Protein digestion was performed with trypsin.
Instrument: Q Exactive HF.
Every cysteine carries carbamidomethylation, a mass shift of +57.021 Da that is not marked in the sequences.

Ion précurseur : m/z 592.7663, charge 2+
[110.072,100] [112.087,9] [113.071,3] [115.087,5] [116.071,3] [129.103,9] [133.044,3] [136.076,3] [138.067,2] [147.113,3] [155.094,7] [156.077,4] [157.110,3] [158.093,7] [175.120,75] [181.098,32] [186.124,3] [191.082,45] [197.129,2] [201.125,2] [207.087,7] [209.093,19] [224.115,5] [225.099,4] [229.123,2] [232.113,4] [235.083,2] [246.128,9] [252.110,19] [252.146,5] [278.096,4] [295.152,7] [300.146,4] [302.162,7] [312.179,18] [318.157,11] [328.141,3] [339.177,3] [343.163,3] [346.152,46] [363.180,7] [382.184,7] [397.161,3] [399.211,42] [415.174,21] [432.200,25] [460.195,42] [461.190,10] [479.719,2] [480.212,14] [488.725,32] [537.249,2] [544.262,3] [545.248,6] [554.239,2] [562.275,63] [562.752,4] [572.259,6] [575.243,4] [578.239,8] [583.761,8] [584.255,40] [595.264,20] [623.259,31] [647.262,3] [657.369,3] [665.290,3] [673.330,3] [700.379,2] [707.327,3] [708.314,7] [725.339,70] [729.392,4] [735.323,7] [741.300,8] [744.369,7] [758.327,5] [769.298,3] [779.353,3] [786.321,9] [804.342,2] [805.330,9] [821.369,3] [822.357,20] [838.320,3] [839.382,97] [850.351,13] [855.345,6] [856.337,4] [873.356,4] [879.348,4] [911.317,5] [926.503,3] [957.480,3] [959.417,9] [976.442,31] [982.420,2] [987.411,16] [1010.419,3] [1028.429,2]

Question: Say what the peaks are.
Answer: 110.072 imm(H); 112.087 imm(R-NH3); 136.076 imm(Y); 157.110 y1-H2O; 158.093 y1-NH3; 175.120 y1; 181.098 a2; 191.082 b2-H2O; 207.087 internal SH-H2O; 209.093 b2; 224.115 internal HN-CO; 225.099 internal SH; 252.110 internal HN; 295.152 y2-NH3; 312.179 y2; 318.157 a3; 328.141 b3-H2O; 346.152 b3; 382.184 y3-NH3; 399.211 y3; 415.174 internal HNY; 432.200 a4; 460.195 b4; 479.719 y7-H2O++; 480.212 y7-NH3++; 488.725 y7++; 537.249 y8++; 544.262 y4-H2O; 545.248 y4-NH3; 562.275 y4; 578.239 internal HNYY; 583.761 p-H2O++; 584.255 p-NH3++; 595.264 a5; 623.259 b5; 707.327 y5-H2O; 708.314 y5-NH3; 725.339 y5; 758.327 a6; 769.298 b6-NH3; 786.321 b6; 821.369 y6-H2O; 822.357 y6-NH3; 839.382 y6; 855.345 b7-H2O; 856.337 b7-NH3; 873.356 b7; 959.417 y7-NH3; 976.442 y7; 982.420 a8; 1010.419 b8

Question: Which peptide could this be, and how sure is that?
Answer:
#1 (pyro)-QPHNYYSHR | 0.99

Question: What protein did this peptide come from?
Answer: Laminin subunit beta-3 (LAMB3, Q13751), residues 73 to 81.

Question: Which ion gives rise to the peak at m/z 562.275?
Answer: You are looking at y4 at m/z 562.275, which corresponds to the last 4 residues (YSHR), charge 1+.

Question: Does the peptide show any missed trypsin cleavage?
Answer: No, none.